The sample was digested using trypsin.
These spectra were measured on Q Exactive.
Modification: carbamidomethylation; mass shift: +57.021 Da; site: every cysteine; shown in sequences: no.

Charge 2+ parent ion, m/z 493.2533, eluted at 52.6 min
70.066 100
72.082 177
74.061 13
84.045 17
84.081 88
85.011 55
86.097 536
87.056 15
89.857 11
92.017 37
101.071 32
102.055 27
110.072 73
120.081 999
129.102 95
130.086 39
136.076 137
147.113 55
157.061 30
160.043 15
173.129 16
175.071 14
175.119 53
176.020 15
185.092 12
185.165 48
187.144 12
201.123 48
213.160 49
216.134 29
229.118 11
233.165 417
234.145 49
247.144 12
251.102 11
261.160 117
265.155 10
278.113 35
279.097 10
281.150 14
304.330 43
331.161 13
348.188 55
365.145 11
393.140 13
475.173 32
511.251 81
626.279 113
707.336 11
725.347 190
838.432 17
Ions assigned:
147.11: y1
234.15: y2
348.19: y3
511.25: y4
626.28: y5
725.35: y6
838.43: y7
261.16: b2
129.10: y1-H2O
130.09: y1-NH3
216.13: y2-H2O
331.16: y3-NH3
707.34: y6-H2O
233.17: a2
185.17: internal-LV-CO
213.16: internal-LV
251.10: internal-DY-CO
278.11: internal-YN
279.10: internal-DY
365.15: internal-YNS
393.14: internal-DYN
72.08: V immonium
84.08: K-NH3 immonium
86.10: L/I immonium
87.06: N immonium
120.08: F immonium
136.08: Y immonium
Peptide: FLVDYNSK
Reliability: 99%
Modifications: none
Precursor error: +0.4 ppm
Explained intensity: 83%
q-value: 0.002
Observed mass: 984.492 Da